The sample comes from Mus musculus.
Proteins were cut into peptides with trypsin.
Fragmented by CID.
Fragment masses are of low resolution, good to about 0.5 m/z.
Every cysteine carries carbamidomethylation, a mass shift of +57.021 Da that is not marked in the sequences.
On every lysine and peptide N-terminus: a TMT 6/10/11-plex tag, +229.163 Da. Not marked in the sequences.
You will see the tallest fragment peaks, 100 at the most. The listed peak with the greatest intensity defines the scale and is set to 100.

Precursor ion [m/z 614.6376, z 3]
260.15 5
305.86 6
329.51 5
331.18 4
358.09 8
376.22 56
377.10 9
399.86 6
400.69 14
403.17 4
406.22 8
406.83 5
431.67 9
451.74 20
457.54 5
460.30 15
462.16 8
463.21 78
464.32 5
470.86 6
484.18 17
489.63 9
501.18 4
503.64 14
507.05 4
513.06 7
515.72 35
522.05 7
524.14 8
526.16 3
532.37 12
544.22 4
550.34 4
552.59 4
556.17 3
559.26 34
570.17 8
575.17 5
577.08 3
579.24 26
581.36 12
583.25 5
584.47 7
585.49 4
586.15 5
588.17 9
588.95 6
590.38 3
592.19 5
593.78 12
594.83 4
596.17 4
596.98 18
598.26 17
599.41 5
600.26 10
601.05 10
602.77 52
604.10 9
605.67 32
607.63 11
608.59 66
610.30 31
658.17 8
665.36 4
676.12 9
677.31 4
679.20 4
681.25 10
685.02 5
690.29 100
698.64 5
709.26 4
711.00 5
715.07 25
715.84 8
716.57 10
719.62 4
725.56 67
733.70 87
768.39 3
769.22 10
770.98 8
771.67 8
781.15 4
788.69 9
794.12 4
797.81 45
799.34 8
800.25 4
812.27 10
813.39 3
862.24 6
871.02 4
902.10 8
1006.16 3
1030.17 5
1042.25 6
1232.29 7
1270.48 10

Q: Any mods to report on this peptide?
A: No, nothing to report.

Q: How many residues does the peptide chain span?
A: A total of 11 residues.

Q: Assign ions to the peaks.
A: b9²⁺ 690.29, b10²⁺ or y10²⁺ 733.70, y2 463.21, y4 725.56, precursor-H2O³⁺ 608.59, y1 376.22, b6²⁺ 515.72, b7²⁺ 559.26, y3 610.30, b5²⁺ 451.74, b9-H2O²⁺ 681.25, y5 812.27, b2 524.14, y6²⁺ 470.86, y5²⁺ 406.83, y2 iso1 464.32, a3 583.25, y5 iso1 813.39

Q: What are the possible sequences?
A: FFSCMQSDFSK
Match probability: 99%

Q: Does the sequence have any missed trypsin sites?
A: There are none.